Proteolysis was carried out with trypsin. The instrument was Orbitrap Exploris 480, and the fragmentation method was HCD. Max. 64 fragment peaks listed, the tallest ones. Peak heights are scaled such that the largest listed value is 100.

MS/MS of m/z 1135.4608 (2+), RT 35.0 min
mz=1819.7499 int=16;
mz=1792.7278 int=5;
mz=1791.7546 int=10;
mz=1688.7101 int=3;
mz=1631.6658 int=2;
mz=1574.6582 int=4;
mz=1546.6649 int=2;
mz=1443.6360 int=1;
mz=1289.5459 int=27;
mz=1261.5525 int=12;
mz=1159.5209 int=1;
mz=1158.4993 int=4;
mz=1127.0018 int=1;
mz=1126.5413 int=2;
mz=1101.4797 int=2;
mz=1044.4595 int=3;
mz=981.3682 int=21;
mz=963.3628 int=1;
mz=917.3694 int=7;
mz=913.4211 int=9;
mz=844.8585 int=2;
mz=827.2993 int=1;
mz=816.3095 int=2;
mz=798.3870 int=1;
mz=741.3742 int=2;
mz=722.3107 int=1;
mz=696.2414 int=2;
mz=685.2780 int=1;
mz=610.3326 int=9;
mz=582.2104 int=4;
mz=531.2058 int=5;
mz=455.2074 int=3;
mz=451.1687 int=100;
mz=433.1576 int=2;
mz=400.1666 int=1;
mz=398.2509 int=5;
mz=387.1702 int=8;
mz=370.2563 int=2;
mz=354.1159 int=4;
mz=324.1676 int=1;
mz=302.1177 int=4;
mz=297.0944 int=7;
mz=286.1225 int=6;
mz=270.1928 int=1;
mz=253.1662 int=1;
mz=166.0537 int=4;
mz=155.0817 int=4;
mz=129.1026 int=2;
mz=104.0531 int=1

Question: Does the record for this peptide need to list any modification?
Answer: The answer is yes: oxidation on M23.

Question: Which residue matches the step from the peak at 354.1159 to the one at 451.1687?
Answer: Observed difference: 97.0528. Matching residue: proline (P). Residue mass: 97.0528.

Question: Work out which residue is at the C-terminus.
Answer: Residue: methionine (M).

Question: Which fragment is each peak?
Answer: 166.0537 y1 +M[Oxidation], 297.0944 y2 +M, 354.1159 y3 +G, 451.1687 y4 +P, 582.2104 y5 +M, 827.2993 y8 +MGG, 981.3682 y10 +PG, 270.1928 b2 +LR, 398.2509 b4 +GA, 610.3326 b6 +PD, 741.3742 b7 +M, 798.3870 b8 +G, 913.4211 b9 +D, 1044.4595 b10 +M, 1101.4797 b11 +G, 1158.4993 b12 +G, 1289.5459 b13 +M, 1443.6360 b15 +PG, 722.3107 b15++, 1574.6582 b16 +M, 1631.6658 b17 +G, 1688.7101 b18 +G, 844.8585 b18++, 1819.7499 b19 +M, 387.1702 y4-CH4SO, 433.1576 y4-H2O, 917.3694 y10-CH4SO, 253.1662 b2-NH3, 370.2563 a4, 1261.5525 a13, 1546.6649 a16, 1791.7546 a19, 155.0817 internal PG, 286.1225 internal GMP, 400.1666 internal PGMGG, 531.2058 internal PGMGGM, 104.0531 immonium M

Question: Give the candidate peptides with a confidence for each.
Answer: LRGAPDMGDMGGMPGMGGMPGMM[Oxidation] (firm, 98%)

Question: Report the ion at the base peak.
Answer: The ion at m/z 451.1687 is y4, corresponding to the last 4 residues (PGMM), charge 1+.

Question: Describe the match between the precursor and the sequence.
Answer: m/z calculated: 1135.4548. Resulting error: +5.3 ppm.

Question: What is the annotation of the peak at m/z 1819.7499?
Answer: m/z 1819.7499 corresponds to b19, i.e. the first 19 residues (LRGAPDMGDMGGMPGMGGM), charge 1+.